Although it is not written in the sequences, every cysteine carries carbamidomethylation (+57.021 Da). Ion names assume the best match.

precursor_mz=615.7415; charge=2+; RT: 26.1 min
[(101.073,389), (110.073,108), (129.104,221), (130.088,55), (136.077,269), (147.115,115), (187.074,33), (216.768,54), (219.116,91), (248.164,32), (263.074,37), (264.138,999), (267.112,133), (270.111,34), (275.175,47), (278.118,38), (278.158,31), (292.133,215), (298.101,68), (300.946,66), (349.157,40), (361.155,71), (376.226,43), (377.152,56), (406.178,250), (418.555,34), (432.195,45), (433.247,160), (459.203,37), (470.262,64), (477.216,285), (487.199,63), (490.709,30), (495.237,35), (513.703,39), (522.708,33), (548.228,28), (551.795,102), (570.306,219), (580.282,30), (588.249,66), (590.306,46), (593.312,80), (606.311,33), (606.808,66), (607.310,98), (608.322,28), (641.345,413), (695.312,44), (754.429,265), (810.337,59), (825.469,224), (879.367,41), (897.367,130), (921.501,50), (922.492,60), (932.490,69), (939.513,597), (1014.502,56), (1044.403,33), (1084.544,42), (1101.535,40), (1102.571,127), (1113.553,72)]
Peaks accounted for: 147.115 (y1); 248.164 (y2); 580.282 (y4); 695.312 (y5); 810.337 (y6); 897.367 (y7); 1044.403 (y8); 522.708 (y8(2+)); 187.074 (b2); 129.104 (y1-H2O); 130.088 (y1-NH3); 879.367 (y7-H2O); 490.709 (y8-CH4SO(2+)); 513.703 (y8-H2O(2+)); 270.111 (b3-CH4SO)
ID: ADM(ox)SDDW(diox)NTK
How sure: 40%

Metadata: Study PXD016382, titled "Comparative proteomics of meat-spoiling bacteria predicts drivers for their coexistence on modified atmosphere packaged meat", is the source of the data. Sample conditions: material: bacterial cells; medium: meat simulation medium; time: exponential growth phase. Peptides were generated by digestion with trypsin. Fragmentation by HCD; spectra measured on Q Exactive HF-X.